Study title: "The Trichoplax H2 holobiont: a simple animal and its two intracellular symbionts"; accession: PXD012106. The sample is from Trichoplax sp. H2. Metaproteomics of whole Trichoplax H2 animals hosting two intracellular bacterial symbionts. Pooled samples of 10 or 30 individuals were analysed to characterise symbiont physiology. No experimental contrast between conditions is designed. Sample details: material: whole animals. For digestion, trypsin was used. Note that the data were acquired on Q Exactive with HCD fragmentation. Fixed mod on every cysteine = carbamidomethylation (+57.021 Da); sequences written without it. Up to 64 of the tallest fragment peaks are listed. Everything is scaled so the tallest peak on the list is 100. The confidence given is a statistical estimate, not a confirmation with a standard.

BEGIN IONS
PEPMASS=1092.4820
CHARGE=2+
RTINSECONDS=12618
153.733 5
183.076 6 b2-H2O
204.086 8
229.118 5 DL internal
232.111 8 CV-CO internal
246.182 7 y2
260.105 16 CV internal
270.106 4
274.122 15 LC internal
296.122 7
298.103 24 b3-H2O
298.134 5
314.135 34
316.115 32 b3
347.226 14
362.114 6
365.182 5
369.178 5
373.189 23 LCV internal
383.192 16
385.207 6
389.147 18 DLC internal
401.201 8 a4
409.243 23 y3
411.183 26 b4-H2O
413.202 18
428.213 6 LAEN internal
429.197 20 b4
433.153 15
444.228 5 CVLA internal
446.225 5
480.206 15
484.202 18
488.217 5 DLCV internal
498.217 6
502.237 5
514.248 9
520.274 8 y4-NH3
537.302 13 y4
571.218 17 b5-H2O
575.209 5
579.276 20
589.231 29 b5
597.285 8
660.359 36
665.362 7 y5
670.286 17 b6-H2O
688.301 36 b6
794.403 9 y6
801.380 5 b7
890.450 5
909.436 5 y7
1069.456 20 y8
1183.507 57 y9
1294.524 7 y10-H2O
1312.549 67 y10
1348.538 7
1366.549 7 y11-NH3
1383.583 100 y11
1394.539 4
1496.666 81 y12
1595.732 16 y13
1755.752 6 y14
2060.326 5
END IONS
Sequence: EADLCVLAENCDEQQYVK
Confidence: firm, 99%
Modified residues: only the fixed ones
Molecular formula: C90H142N24O35S2
Calculated monoisotopic mass: 2182.9511 Da
Precursor error: -0.7 ppm
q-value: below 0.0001
Order not fixed by the main ion series: E1-D3, V17-K18